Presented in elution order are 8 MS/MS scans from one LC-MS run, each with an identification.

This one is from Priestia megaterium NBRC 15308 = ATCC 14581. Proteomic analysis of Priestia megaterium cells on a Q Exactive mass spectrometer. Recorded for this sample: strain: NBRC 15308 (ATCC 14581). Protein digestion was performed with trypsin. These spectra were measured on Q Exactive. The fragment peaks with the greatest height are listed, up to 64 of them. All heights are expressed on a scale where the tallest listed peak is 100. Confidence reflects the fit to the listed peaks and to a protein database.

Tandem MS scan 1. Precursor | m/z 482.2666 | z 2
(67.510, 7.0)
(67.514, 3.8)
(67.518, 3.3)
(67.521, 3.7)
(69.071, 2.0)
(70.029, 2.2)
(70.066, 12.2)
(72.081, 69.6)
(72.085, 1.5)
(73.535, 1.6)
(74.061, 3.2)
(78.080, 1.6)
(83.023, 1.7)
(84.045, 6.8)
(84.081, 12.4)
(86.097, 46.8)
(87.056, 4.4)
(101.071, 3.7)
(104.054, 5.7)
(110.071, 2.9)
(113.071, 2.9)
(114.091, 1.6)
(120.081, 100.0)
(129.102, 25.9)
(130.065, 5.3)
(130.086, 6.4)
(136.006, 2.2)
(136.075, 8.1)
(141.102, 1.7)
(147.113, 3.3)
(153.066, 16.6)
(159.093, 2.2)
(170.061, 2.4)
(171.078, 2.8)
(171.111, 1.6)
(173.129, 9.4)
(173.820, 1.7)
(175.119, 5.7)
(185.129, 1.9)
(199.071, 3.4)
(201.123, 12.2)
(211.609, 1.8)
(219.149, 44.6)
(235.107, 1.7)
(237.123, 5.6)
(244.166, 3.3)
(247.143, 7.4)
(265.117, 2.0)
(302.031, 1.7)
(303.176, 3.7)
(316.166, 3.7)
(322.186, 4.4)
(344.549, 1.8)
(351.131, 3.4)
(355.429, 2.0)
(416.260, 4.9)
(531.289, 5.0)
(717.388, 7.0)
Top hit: VFSVDLAGR, almost certain, 98%
Elemental formula: C43H70N12O13
Bond coverage: 5 of 8
Taxon: Priestia megaterium
Stretches of unproven order: V1-F2, S3-V4, A7-G8
Peak identities: y1 175.12; y3 303.18; y4 416.26; y5 531.29; y7 717.39; b2 247.14; b3-H2O 316.17; a2 219.15; internal-LA 185.13; internal-FS 235.11; imm V 72.08; imm L/I 86.10; imm F 120.08

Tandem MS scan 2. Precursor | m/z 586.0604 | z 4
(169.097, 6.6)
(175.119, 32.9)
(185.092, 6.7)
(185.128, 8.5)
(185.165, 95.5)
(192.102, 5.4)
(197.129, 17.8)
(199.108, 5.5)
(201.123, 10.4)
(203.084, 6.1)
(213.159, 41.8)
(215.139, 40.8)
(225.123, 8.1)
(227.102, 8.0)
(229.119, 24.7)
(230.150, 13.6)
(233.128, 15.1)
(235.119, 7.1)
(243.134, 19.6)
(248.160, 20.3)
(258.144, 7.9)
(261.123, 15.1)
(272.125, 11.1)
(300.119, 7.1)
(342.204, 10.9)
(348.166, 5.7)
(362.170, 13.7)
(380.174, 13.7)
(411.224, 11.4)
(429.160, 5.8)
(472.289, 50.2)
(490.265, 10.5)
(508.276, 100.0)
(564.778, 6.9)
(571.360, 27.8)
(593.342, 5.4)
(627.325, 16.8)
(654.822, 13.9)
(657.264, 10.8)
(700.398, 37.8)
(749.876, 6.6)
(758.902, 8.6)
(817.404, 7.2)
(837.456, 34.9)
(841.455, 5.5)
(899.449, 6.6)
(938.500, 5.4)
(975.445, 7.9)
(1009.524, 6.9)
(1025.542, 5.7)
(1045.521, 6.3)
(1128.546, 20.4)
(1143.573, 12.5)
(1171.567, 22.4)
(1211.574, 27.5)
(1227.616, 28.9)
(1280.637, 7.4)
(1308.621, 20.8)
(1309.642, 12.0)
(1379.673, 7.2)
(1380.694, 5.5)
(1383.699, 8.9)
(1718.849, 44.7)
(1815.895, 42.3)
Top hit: IVELAPSDELYRNPVHPYTK, highly likely, 90%
Elemental formula: C107H165N27O32
Bond coverage: 9 of 19
Taxon: Priestia megaterium
Stretches of unproven order: I1-V2, L4-A5, S7-D8, E9-N13, P14-H16, T19-K20
Peak identities: y2 248.16; y3 411.22; y4 508.28; y7 841.46; y12^2 758.90; y14 1718.85; y15 1815.90; b2 213.16; b3 342.20; y2-H2O 230.15; y4-H2O 490.27; y5-H2O 627.33; y15-H2O^2 899.45; a2 185.17; internal-PSD 300.12; internal-PYT 362.17; internal-PSDE 429.16

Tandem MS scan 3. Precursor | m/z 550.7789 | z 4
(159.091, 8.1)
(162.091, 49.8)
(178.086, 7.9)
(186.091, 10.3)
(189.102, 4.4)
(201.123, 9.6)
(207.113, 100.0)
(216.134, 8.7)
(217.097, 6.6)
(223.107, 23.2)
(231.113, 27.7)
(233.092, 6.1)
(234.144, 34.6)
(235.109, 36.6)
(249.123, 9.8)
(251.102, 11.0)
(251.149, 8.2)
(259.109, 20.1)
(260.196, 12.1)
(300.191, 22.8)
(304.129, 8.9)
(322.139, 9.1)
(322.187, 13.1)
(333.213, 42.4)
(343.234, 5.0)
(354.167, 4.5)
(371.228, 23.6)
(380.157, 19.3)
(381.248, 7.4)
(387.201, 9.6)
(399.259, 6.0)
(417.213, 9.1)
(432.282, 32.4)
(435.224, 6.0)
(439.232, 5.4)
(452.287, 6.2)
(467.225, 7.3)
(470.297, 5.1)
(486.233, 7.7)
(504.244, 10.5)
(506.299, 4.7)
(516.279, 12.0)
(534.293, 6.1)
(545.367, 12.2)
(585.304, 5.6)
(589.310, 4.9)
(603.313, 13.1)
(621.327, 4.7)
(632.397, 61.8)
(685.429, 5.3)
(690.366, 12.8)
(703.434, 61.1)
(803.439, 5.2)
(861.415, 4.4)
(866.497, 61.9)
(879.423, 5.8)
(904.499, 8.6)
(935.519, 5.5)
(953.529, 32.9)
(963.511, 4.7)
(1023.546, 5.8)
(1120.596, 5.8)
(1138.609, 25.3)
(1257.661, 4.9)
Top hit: EFGVYSELHPHTITAEEIK, highly likely, 90%
Elemental formula: C100H150N24O32
Bond coverage: 5 of 18
Taxon: Priestia megaterium
Stretches of unproven order: E1-H9, P10-H11, T12-I13, A15-E17, I18-K19
Peak identities: y2 260.20; y5 589.31; y6 690.37; y8 904.50; y10 1138.61; b13^3 504.24; y3-H2O 371.23; y9-H2O 1023.55; y10-H2O 1120.60; y11-H2O 1257.66; b2-H2O 259.11; a2 249.12
Likely interfering peptide: FSYASIVVSK, charge 2, m/z 550.80; its peaks: y2 234.14; b2 235.11; y3 333.21; y4 432.28; y5 545.37; y6 632.40; y7 703.43; y8 866.50; y9 953.53

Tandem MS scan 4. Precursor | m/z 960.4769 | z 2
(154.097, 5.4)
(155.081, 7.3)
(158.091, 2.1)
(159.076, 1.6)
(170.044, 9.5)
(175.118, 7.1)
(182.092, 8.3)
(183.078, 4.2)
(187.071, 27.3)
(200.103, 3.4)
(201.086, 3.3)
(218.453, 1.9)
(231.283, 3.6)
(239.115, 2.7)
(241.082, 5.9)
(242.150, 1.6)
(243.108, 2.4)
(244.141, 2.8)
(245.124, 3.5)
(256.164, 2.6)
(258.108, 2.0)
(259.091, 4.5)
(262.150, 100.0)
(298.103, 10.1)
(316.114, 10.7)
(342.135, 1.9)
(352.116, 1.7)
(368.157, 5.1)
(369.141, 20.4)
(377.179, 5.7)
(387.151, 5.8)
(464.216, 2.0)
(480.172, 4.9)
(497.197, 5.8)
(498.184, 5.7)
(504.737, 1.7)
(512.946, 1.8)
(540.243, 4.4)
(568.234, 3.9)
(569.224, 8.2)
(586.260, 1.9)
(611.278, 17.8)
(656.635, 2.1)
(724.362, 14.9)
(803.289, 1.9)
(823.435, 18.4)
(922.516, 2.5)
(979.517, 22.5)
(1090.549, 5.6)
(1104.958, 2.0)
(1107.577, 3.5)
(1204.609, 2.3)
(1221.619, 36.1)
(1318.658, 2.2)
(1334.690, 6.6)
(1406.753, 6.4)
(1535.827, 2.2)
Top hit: QAGEEAINQGVVIAYDSR, almost certain, 99%
Elemental formula: C81H130N24O30
Bond coverage: 11 of 17
Taxon: Priestia megaterium
Stretches of unproven order: Q1-A2, G3-I7, G10-V11
Peak identities: y1 175.12; y2 262.15; y3 377.18; y4 540.24; y5 611.28; y6 724.36; y7 823.44; y9 979.52; y10 1107.58; y11 1221.62; b2 200.10; y1-NH3 158.09; y2-H2O 244.14; y2-NH3 245.12; y10-NH3 1090.55; b2-H2O 182.09; b2-NH3 183.08; b3-H2O 239.12; b4-H2O 368.16; b4-NH3 369.14; b5-H2O 497.20; b5-NH3 498.18; b6-H2O 568.23; b6-NH3 569.22; internal-GE-CO 159.08; internal-GE 187.07; internal-EA 201.09; internal-EE-H2O 241.08; internal-NQ 243.11; internal-GVV 256.16; internal-AGE 258.11; internal-EE 259.09; internal-GEE-H2O 298.10; internal-GEE 316.11; internal-AGEE 387.15

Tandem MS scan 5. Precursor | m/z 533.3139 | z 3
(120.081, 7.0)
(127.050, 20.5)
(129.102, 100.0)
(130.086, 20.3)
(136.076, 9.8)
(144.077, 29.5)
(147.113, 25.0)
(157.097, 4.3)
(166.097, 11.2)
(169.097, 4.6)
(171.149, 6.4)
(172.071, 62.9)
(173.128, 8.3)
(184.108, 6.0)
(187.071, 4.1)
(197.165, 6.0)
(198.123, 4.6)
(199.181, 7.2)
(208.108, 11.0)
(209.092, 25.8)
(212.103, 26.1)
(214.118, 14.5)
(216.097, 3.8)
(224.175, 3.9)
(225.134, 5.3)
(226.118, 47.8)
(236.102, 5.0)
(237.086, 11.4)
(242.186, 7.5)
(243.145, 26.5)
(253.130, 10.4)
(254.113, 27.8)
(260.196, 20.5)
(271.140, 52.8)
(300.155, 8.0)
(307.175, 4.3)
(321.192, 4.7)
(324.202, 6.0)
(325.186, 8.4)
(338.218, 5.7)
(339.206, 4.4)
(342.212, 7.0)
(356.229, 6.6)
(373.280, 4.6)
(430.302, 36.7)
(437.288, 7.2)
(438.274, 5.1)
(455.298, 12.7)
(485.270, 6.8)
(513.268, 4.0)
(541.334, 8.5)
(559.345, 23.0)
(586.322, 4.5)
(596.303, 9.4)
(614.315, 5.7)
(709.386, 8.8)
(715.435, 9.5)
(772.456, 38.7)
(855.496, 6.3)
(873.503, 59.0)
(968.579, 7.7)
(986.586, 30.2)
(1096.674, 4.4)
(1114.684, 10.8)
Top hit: NGVVNKLTGGVEGLLK, almost certain, 99%
Elemental formula: C70H124N20O22
Bond coverage: 12 of 15
Taxon: Priestia megaterium
Stretches of unproven order: N1-G2, V4-N5, G10-V11
Peak identities: y1 147.11; y2 260.20; y3 373.28; y4 430.30; y5 559.35; y7 715.44; y8 772.46; y9 873.50; y10 986.59; y11 1114.68; b2 172.07; b3 271.14; y1-H2O 129.10; y1-NH3 130.09; y2-H2O 242.19; y5-H2O 541.33; y9-H2O 855.50; y10-H2O 968.58; y11-H2O 1096.67; b3-H2O 253.13; b3-NH3 254.11; a2 144.08; a3 243.15; internal-GV 157.10; internal-EG 187.07; internal-VN 214.12; internal-TGG 216.10; internal-EGL 300.16; internal-VNK 342.21; internal-NKL 356.23; internal-VNKL 455.30

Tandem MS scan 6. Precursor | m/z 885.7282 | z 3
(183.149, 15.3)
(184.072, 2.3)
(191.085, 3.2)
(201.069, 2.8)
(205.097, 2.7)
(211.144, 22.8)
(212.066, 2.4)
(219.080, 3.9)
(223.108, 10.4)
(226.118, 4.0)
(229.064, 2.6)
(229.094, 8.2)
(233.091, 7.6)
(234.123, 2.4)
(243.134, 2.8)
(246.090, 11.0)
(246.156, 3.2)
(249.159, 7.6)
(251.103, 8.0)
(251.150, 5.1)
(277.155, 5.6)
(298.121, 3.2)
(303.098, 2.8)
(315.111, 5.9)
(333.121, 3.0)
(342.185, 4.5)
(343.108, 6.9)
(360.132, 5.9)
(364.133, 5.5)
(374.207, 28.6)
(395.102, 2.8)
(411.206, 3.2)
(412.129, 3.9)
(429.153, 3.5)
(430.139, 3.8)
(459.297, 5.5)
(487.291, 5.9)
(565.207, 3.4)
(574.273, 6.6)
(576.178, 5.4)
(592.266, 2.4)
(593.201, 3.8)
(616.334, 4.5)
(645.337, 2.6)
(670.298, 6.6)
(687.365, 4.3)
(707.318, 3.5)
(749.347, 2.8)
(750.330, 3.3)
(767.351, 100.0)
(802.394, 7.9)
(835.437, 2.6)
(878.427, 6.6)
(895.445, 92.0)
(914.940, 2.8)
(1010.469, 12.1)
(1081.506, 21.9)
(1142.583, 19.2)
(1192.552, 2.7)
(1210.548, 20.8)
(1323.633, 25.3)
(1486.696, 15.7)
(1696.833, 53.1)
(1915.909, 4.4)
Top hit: YSMNNMSMPLYLEADKPGSYMGR, highly likely, 90%
Elemental formula: C114H175N29O36S4
Bond coverage: 10 of 22
Taxon: Priestia megaterium
Stretches of unproven order: Y1-S2, M3-M8, P9-L10, G18-R23
Peak identities: y6 670.30; y7 767.35; y8 895.45; y9 1010.47; y10 1081.51; y11 1210.55; y12 1323.63; y13 1486.70; y15 1696.83; b2 251.10; y7-NH3 750.33; b2-H2O 233.09; b3-H2O 364.13; b5-NH3 593.20; a2 223.11; internal-PL-CO 183.15; internal-SM-CO 191.09; internal-SM-H2O 201.07; internal-PL 211.14; internal-SM 219.08; internal-NN 229.09; internal-LE 243.13; internal-MN 246.09; internal-LY-CO 249.16; internal-LY 277.16; internal-SMN-H2O 315.11; internal-SMN 333.12; internal-MPL 342.19; internal-MNN 360.13; internal-PLY 374.21; internal-PLYL 487.29; internal-PLYLE 616.33; internal-PLYLEA 687.37

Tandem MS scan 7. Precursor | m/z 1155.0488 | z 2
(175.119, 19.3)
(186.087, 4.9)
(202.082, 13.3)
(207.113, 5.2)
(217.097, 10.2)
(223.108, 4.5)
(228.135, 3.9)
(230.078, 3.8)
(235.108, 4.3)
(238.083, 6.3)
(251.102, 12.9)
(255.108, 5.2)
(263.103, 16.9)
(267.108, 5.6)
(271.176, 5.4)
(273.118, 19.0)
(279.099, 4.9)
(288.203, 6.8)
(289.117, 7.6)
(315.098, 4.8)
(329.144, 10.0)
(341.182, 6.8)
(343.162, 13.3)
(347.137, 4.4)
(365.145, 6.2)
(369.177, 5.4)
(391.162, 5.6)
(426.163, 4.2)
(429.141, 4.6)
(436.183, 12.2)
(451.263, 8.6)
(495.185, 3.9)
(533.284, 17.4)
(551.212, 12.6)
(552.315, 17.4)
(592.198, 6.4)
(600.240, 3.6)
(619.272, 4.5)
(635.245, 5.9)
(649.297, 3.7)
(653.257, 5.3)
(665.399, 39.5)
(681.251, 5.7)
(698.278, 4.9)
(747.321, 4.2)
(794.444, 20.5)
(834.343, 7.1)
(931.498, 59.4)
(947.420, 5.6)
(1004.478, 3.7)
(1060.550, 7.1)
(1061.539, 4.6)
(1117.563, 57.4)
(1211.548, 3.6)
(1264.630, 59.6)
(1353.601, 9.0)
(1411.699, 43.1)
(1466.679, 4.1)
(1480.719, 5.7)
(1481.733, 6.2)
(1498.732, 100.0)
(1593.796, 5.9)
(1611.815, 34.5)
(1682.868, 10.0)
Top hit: FDYSNALSFFGEHELTYLR, almost certain, 99%
Elemental formula: C108H149N25O32
Bond coverage: 15 of 18
Taxon: Priestia megaterium
Stretches of unproven order: F1-D2, S4-A6
Peak identities: y1 175.12; y2 288.20; y3 451.26; y4 552.32; y5 665.40; y6 794.44; y7 931.50; y8 1060.55; y9 1117.56; y10 1264.63; y11 1411.70; y12 1498.73; y13 1611.82; b2 263.10; b3 426.16; b6 698.28; y2-NH3 271.18; y12-H2O 1480.72; y13-H2O 1593.80; b4-H2O 495.19; b6-NH3 681.25; a2 235.11; internal-NA 186.09; internal-SN 202.08; internal-YS-CO 223.11; internal-YS 251.10; internal-SNA-H2O 255.11; internal-EH 267.11; internal-SNA 273.12; internal-DY 279.10; internal-YSN-H2O 347.14; internal-YSN 365.15; internal-YSNA 436.18; y12-H2O isotope 1481.73

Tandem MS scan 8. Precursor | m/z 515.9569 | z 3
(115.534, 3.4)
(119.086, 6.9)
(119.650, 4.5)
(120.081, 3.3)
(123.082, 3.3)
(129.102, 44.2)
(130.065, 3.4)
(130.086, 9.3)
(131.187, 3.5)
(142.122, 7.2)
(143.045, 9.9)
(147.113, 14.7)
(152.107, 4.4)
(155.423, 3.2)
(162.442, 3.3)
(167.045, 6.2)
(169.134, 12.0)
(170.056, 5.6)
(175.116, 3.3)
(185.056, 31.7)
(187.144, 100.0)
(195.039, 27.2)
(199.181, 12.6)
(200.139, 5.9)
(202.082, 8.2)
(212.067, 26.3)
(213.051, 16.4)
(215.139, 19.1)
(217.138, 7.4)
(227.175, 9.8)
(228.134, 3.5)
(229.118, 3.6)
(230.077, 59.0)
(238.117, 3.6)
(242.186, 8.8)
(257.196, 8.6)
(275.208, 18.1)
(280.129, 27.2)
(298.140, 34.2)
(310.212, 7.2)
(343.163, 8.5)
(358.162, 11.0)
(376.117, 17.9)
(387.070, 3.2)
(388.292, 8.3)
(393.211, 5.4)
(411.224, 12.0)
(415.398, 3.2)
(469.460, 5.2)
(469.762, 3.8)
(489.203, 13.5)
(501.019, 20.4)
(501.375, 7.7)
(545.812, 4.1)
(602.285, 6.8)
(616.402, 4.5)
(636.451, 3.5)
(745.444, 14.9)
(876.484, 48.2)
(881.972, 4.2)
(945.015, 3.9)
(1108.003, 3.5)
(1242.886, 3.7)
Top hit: DNLLTIMEDLLKK, almost certain, 99%
Elemental formula: C68H120N16O22S
Bond coverage: 10 of 12
Taxon: Priestia megaterium
Stretches of unproven order: D1-N2, T5-I6
Peak identities: y1 147.11; y2 275.21; y3 388.29; y4 501.38; y5 616.40; y6 745.44; y7 876.48; y9^2 545.81; b2 230.08; b3 343.16; y1-H2O 129.10; y1-NH3 130.09; y2-H2O 257.20; b2-H2O 212.07; b2-NH3 213.05; a2 202.08; internal-EDL 358.16; internal-MED 376.12; internal-IMED 489.20